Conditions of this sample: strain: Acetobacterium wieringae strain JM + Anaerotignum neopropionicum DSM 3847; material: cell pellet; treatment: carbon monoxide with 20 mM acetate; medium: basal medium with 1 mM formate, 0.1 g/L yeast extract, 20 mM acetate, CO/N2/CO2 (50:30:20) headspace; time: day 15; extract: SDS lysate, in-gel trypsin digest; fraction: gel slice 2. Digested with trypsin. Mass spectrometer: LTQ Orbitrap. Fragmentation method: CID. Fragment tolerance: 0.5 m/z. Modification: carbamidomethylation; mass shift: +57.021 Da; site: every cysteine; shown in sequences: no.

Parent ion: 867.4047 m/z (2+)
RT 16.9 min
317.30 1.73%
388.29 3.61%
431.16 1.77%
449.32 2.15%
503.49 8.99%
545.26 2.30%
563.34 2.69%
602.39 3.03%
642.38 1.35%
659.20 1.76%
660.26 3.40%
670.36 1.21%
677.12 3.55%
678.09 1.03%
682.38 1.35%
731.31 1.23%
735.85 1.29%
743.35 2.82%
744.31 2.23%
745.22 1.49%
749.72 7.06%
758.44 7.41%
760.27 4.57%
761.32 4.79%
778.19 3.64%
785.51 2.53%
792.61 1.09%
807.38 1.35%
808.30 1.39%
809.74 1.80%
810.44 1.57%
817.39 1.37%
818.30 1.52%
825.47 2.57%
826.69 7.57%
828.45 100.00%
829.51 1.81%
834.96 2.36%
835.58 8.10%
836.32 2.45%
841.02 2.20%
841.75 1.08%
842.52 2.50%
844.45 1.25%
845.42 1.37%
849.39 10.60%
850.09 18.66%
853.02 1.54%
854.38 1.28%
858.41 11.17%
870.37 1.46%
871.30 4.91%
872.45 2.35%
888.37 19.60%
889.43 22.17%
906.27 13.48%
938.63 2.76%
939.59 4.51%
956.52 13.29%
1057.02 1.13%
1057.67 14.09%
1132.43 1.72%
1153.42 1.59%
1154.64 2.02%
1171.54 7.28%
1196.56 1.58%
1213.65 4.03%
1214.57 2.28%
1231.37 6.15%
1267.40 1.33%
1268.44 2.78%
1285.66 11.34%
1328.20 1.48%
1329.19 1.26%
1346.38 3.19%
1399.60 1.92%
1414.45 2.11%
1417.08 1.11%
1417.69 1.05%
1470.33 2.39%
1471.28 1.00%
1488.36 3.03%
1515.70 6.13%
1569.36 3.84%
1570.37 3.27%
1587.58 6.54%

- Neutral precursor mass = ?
  The value is 1732.795 Da, the product of (m/z − 1.00728) and 2.

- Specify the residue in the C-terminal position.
  Lysine, K.

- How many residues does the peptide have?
  Number of residues: 16.

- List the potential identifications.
  AM[Oxidation]TENNTQPEVDAAVK, confident

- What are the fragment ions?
  388.29 [y4]; 449.32 [b4]; 503.49 [y5]; 545.26 [b5-18]; 563.34 [b5]; 602.39 [y6]; 660.26 [b6-17]; 677.12 [b6]; 678.09 [b6 M+1]; 758.44 [y14^2]; 760.27 [b7-18]; 761.32 [b7-17]; 778.19 [b7]; 828.45 [y8]; 829.51 [y8 M+1]; 858.41 [prec-18^2]; 888.37 [b8-18]; 889.43 [b8-17]; 906.27 [b8]; 939.59 [y9-17]; 956.52 [y9]; 1057.67 [y10]; 1154.64 [y11-17]; 1171.54 [y11]; 1213.65 [b11-18]; 1231.37 [b11]; 1285.66 [y12]; 1346.38 [b12]; 1515.70 [y14]; 1587.58 [b15]

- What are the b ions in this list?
  b4, b5, b6, b7, b8, b11, b12 and b15.